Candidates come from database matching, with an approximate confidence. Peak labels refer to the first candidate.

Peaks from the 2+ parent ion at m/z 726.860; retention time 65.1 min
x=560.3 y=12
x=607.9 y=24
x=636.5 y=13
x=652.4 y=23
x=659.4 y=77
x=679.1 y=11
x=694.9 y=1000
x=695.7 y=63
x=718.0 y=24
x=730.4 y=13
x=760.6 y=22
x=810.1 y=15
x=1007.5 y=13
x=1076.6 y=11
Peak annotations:
mz,ion
718.0,precursor-H2O++
ID: (+229.16)-M(+15.99)C(+57.02)ADLSQNLR, probability 0.90
PTMs: a TMT 6/10/11-plex tag on the N-terminus, oxidation on M1 and carbamidomethylation on C2
Molecular formula: C55[13C]4H102N17[15N]O20S2
Monoisotopic mass: 1451.7064 Da
Intensity explained: 2%
Bond coverage: 0 of 9
Source protein: Histocompatibility antigen 60a (H60a, Q3TDZ7)
Protein positions: 72-81
Species: Mus musculus
Measured neutral mass: 1451.705 Da
Residues the ladder does not order: M1-R10

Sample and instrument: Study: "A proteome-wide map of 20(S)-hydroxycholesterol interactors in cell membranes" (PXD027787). organism=Mus musculus. Proteolysis: trypsin. Fragmentation = CID. Fragment masses are of low resolution, good to about 0.5 m/z.